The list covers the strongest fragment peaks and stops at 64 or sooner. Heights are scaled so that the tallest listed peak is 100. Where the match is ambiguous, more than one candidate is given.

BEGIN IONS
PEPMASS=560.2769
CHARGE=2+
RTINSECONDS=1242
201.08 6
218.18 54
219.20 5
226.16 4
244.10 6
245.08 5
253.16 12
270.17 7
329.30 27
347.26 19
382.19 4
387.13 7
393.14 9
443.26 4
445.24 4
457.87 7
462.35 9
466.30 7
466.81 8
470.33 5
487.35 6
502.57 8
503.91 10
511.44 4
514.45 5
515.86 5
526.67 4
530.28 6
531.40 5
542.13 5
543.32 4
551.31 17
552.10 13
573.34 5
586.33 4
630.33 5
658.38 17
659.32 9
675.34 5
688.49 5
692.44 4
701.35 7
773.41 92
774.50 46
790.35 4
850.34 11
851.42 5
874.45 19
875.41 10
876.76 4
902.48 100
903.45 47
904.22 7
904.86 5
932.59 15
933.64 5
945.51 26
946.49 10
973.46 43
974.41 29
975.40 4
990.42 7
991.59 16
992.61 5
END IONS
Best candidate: LREMQDEAK [99%]
Molecular formula: C45H78N14O17S; Calculated mass: 1118.5390 Da; Mass error: +0.2 ppm; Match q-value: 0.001
Peak assignments: 902.48: b7+; 773.41: b6+; 218.18: y2+; 903.45: b7+ isotope; 774.50: b6+ isotope; 973.46: b8+; 974.41: b8+ isotope; 329.30: y3-H2O+; 945.51: a8+; 874.45: a7+; 347.26: y3+; 551.31: p-H2O++; 658.38: b5+; 253.16: b2-NH3+; 850.34: y7+; 503.91: y8++; 659.32: b5+ isotope; 462.35: y4+; 270.17: b2+; 530.28: b4+; 201.08: y2-NH3+; 851.42: y7+ isotope; 573.34: y5-NH3+; 630.33: a5+; 445.24: y4-NH3+; 382.19: b3-NH3+

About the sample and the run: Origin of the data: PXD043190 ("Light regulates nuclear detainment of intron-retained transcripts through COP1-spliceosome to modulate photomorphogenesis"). organism=Arabidopsis thaliana. Experimental condition: genotype: DCS6 overexpression (YFP tag); treatment: immunoprecipitation bait DCS6 (YFP tag). Protein digestion was performed with trypsin. The peptide ions were fragmented by HCD; the mass spectrometer was Orbitrap Fusion. Expect fragment mass errors of up to 0.5 m/z.